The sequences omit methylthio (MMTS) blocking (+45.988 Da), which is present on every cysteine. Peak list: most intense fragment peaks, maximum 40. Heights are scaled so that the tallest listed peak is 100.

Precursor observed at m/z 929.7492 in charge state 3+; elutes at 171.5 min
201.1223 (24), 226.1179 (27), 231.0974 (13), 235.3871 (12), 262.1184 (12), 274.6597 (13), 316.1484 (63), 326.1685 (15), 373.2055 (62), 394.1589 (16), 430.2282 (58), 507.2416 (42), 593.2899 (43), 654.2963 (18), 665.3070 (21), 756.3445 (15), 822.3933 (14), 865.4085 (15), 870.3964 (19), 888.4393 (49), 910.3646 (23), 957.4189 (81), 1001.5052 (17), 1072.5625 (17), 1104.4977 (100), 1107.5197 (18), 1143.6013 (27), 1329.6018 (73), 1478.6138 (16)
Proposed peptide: SLDLFNFLTEECPQFSNYYGPEK (0.99)
Mods: only the fixed ones | Mass error: +0.5 ppm | Intensity explained: 71% | Bond coverage: 11 of 22 | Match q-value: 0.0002 | Taxon: Saccharomyces cerevisiae
Fragment assignments:
* 201.1223 = b2
* 226.1179 = int PQ
* 231.0974 = int TE
* 262.1184 = int FN
* 316.1484 = b3
* 373.2055 = y3
* 430.2282 = y4
* 593.2899 = y5
* 665.3070 = y11^2+
* 756.3445 = y6
* 870.3964 = y7
* 910.3646 = y15-H2O^2+
* 957.4189 = y8
* 1104.4977 = y9
* 1329.6018 = y11
* 1478.6138 = y12

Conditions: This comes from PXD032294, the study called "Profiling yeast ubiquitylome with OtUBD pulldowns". Organism: Saccharomyces cerevisiae. Conditions of this sample: material: whole cell lysate, affinity pulldown eluate; medium: YPD; time: mid-exponential phase. Cleavage enzyme: trypsin. MS/MS acquired on Q Exactive.